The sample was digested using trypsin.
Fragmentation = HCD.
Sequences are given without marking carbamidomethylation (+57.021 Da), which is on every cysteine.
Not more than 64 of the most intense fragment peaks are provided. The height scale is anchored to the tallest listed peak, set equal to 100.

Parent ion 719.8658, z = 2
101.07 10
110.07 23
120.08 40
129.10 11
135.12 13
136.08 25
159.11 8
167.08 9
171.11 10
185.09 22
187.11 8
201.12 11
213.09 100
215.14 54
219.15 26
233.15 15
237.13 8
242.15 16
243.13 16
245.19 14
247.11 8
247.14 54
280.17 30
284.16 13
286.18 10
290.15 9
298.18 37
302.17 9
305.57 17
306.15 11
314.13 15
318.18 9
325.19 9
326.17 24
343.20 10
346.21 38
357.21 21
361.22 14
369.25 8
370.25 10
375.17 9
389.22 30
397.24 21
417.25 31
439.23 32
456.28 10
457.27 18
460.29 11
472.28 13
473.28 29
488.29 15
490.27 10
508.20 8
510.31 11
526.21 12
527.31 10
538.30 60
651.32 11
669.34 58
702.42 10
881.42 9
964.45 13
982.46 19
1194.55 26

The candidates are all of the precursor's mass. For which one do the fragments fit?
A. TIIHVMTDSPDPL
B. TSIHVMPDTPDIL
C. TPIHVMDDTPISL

Option B. The matched b and y ions number 2 for A, 9 for B and 1 for C.

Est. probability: 99%
Marked peaks:
y2 245.19
y4 457.27
b3 302.17
b4 439.23
b5 538.30
b6 669.34
b8 881.42
b9 982.46
b11 1194.55
b3-H2O 284.16
b6-H2O 651.32
b6-H2O++ 326.17
b9-H2O 964.45
a5 510.31
internal PDT 314.13
internal PDTPD 526.21
imm(H) 110.07